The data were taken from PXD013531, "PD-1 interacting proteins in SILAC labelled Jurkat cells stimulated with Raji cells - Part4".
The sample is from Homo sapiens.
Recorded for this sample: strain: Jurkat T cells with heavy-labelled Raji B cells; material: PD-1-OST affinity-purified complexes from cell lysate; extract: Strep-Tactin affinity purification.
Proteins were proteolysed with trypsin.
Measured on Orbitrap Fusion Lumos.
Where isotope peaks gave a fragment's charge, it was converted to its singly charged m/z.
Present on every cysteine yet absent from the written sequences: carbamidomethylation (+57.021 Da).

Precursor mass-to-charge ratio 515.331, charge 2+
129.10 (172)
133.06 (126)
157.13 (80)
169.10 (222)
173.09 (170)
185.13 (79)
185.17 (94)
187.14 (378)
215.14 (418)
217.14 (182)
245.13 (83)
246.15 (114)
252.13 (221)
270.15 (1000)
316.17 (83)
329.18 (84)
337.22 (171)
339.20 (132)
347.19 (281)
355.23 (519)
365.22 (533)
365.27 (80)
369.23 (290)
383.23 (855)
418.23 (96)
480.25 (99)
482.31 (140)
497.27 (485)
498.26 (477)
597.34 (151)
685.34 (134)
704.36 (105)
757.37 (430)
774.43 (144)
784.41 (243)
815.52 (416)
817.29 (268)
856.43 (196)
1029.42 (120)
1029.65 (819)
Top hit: no peptide assigned
Neutral mass: 1028.647 Da